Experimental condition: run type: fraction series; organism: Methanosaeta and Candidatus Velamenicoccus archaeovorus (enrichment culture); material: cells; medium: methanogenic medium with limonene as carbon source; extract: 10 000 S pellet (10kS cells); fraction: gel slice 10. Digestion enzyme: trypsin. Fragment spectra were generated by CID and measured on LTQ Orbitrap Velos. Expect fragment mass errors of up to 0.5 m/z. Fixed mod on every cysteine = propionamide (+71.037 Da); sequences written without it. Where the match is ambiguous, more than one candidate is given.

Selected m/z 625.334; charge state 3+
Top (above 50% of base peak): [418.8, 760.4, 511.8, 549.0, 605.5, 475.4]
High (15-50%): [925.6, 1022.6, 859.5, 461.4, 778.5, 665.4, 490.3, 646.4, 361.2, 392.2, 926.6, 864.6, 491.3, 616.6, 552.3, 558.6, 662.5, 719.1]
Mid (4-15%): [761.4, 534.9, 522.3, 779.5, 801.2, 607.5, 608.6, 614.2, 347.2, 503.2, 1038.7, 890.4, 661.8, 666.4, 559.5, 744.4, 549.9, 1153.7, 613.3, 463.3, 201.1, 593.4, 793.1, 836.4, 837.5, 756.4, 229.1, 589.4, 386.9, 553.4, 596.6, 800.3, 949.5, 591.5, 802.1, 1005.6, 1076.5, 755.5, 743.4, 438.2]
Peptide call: RLDHAQDIFLLNYQK, probability 99%
Molecular formula: C85H132N24O24
Calculated monoisotopic mass: 1872.9846 Da
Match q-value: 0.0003
Precursor neutral mass: 1872.980 Da
Order not fixed by the main ion series: L2-H4
What each peak is: b6^2+ (361.2), b7^2+ (418.8), y3 (438.2), y7^2+ (463.3), b8^2+ (475.4), b4 (522.3), b9^2+ (549.0), y4 (552.3), y4 M+1 (553.4), b5 (593.4), b10-H2O^2+ (596.6), b10^2+ (605.5), b11^2+ (661.8), y5 (665.4), y5 M+1 (666.4), b12^2+ (719.1), y6-H2O (760.4), y6-H2O M+1 (761.4), y6 (778.5), y6 M+1 (779.5), b13^2+ (800.3), b7 (836.4), y14^2+ (859.5), b14^2+ (864.6), y7 (925.6), y7 M+1 (926.6), b8 (949.5), y8 (1038.7), y9 (1153.7)